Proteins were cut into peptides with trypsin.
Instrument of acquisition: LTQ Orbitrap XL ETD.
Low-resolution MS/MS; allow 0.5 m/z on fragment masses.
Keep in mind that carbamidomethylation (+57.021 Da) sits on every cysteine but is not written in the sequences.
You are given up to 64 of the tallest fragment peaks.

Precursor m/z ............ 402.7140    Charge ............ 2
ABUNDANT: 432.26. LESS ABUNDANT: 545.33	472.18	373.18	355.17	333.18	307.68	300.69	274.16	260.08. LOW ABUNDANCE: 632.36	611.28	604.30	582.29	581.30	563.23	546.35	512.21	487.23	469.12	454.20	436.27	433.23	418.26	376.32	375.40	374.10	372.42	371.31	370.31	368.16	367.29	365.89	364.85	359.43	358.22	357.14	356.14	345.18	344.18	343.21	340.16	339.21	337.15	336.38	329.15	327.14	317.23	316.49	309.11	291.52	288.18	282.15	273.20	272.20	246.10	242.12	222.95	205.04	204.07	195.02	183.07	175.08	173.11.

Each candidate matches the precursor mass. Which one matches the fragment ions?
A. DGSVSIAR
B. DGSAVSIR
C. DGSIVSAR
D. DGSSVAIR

Option C: DGSIVSAR.

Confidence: confident
Assigned peaks: 173.11 (b2), 175.08 (y1), 242.12 (b3-H2O), 246.10 (y2), 260.08 (b3), 307.68 (y6-H2O++), 333.18 (y3), 345.18 (y7++ or a4), 355.17 (b4-H2O), 356.14 (b4-H2O isotope), 373.18 (b4), 374.10 (b4 isotope), 432.26 (y4), 433.23 (y4 isotope), 454.20 (b5-H2O), 472.18 (b5), 545.33 (y5), 546.35 (y5 isotope), 632.36 (y6)